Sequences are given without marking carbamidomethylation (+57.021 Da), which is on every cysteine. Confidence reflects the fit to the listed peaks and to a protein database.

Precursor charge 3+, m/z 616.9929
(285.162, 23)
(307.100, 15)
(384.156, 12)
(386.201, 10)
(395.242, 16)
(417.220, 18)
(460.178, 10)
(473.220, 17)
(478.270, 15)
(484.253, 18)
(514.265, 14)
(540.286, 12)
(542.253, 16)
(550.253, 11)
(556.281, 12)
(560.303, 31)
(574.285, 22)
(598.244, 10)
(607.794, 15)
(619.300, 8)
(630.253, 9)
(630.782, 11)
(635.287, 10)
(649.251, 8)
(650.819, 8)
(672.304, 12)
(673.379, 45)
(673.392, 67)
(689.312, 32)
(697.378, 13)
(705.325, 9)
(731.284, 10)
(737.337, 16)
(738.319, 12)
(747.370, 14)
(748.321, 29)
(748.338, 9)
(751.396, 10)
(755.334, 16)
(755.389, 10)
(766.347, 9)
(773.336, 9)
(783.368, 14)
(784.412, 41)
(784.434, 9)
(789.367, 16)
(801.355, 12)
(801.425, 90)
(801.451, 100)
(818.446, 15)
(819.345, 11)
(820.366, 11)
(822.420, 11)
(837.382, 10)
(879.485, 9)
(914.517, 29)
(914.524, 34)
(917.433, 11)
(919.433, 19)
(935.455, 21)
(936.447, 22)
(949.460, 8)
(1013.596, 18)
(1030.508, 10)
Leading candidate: AVNTSTDFVIQLDNAIK
Confidence: 99%
PTMs: none
Calculated mass: 1847.9629 Da
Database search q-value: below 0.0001
Residues whose order the peaks leave open: A1-T4, S5-T6, D13-K17
Interpreted peaks:
- y7, 801.451
- y6, 673.392
- y7-NH3, 784.412
- y8, 914.524
- b7, 689.312
- y5, 560.303
- b6, 574.285
- b9, 935.455
- y9, 1013.596
- b6-H2O, 556.281
- b8-NH3, 819.345
- b9-H2O, 917.433
- b10-H2O, 1030.508
- b4, 386.201

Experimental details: Organism(s): Chryseobacterium nematophagum. Experimental condition: material: culture supernatant (secreted proteins); genotype: wild type; time: overnight culture; extract: TCA precipitation. The protease here was trypsin. The spectra were recorded on timsTOF HT.